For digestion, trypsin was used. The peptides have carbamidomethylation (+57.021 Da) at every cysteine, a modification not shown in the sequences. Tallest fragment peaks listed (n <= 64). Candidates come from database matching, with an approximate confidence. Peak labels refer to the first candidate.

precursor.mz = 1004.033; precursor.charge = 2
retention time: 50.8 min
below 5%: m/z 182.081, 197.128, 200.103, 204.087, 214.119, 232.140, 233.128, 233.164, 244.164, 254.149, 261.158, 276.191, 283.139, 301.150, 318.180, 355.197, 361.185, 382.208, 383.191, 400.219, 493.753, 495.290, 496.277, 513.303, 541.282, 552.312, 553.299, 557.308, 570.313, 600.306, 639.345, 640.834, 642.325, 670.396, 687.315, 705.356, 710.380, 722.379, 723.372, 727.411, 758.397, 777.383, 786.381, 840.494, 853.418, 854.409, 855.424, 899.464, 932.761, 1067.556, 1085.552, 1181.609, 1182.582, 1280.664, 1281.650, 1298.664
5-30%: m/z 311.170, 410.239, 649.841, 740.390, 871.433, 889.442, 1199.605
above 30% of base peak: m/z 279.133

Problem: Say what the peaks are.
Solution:
182.081: y1
279.133: y2
200.103: b2
301.150: b3
400.219: b4
513.303: b5
570.313: b6
758.397: b8
889.442: b9
1085.552: b11
1199.605: b12
1298.664: b13
283.139: b3-H2O
382.208: b4-H2O
383.191: b4-NH3
495.290: b5-H2O
496.277: b5-NH3
552.312: b6-H2O
553.299: b6-NH3
639.345: b7-H2O
740.390: b8-H2O
871.433: b9-H2O
1067.556: b11-H2O
1181.609: b12-H2O
1182.582: b12-NH3
1280.664: b13-H2O
1281.650: b13-NH3
197.128: internal PV
214.119: internal VN
233.164: internal FL-CO
261.158: internal FL
311.170: internal PVN
318.180: internal FLG
361.185: internal NVF
410.239: internal PVNV
557.308: internal PVNVF

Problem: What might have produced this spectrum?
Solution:
- QATVLGSTMPVNVFLGIPY: confident

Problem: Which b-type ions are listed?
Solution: b2, b3, b4, b5, b6, b8, b9, b11, b12 and b13.

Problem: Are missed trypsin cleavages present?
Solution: None were missed.